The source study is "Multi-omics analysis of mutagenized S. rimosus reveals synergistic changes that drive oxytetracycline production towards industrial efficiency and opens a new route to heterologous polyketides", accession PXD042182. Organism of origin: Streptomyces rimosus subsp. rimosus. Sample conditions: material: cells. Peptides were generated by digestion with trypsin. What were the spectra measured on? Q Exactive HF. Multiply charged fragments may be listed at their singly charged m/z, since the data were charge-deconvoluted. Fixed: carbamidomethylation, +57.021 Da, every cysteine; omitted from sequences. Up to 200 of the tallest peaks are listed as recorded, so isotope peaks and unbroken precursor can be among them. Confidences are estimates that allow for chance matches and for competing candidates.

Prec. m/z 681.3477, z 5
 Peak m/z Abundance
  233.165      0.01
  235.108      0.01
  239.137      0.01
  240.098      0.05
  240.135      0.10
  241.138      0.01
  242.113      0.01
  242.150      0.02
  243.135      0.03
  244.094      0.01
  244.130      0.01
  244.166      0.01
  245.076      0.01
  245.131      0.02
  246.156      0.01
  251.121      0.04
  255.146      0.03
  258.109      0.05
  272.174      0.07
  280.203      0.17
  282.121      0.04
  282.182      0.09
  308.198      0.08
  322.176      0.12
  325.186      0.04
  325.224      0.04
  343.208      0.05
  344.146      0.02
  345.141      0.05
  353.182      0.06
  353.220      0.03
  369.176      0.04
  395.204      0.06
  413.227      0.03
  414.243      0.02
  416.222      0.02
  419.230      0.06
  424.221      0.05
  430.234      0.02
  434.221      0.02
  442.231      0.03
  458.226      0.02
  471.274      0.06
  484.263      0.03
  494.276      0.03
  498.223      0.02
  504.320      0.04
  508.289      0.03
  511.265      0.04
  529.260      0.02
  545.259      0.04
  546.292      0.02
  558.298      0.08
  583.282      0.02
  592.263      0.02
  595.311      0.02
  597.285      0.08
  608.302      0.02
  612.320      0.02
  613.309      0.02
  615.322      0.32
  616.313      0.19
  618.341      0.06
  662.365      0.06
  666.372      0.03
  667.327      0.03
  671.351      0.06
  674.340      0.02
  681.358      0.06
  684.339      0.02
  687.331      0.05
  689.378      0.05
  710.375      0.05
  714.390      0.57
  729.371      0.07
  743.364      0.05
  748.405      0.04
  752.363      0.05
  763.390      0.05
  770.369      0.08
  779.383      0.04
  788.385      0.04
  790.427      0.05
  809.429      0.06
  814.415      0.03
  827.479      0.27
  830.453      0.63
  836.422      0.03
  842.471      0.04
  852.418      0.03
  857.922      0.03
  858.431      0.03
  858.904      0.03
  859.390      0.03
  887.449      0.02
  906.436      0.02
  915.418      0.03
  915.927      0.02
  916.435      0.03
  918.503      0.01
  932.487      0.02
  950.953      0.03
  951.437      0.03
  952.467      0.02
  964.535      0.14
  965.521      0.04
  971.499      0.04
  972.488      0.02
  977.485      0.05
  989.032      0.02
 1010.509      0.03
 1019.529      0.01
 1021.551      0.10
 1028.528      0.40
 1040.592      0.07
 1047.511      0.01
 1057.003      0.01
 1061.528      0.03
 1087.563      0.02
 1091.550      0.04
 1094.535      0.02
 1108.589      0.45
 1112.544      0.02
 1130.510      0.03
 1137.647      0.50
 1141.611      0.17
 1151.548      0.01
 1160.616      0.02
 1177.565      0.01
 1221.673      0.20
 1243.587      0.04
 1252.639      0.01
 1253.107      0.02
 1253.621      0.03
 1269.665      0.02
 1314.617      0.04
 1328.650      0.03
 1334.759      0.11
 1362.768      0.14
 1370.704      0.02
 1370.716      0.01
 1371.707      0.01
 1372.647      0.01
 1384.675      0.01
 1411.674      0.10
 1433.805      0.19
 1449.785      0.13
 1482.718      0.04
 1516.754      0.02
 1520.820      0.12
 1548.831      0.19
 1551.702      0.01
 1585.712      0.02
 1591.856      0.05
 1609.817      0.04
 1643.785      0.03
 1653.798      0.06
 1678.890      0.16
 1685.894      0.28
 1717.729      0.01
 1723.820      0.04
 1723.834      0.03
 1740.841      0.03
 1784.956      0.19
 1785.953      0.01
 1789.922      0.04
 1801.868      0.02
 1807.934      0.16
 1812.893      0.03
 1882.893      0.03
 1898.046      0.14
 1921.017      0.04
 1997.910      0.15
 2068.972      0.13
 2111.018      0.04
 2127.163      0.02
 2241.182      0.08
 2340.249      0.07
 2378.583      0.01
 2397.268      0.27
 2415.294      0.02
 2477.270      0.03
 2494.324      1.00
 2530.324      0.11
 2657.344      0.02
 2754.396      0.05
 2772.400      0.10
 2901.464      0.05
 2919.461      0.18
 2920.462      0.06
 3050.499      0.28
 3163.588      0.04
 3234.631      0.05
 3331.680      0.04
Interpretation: APAIMFNEDKLDHLESAADLISGHLVGSGAAPR (0.99)
Molecular formula: C148H236N42O48S | Calculated mass: 3401.7038 Da | Error: -0.5 ppm | Share of listed intensity explained: 37% | Protein's organism: Streptomyces rimosus | Residues the ladder does not order: N7-H13, S28-G29, P32-R33
Peaks accounted for:
* 272.17 = y2
* 343.21 = y3
* 414.24 = y4
* 558.30 = y6
* 615.32 = y7
* 714.39 = y8
* 827.48 = y9
* 964.54 = y10
* 1021.55 = y11
* 1108.59 = y12
* 1221.67 = y13
* 1334.76 = y14
* 1449.79 = y15
* 1520.82 = y16
* 1591.86 = y17
* 1678.89 = y18
* 1807.93 = y19
* 1921.02 = y20
* 2772.40 = y27
* 2919.46 = y28
* 3050.50 = y29
* 3163.59 = y30
* 3234.63 = y31
* 3331.68 = y32
* 240.14 = b3
* 353.22 = b4
* 484.26 = b5
* 1482.72 = b13
* 906.44 = b16(2+)
* 1882.89 = b17
* 2068.97 = b19
* 255.15 = y2-NH3
* 1789.92 = y19-H2O
* 2397.27 = y24-NH3
* 2754.40 = y27-H2O
* 2901.46 = y28-H2O
* 1516.75 = y29-H2O(2+)
* 325.22 = a4
* 243.14 = int. LE
* 244.09 = int. NE
* 244.13 = int. DK
* 245.08 = int. ED
* 245.13 = int. IM
* 258.11 = int. AAD
* 282.12 = int. SGH
* 282.18 = int. PAI
* 345.14 = int. SAAD
* 395.20 = int. ISGH
* 494.28 = int. KLDH
* 241.14 = b3 iso1
* 2920.46 = y28 iso1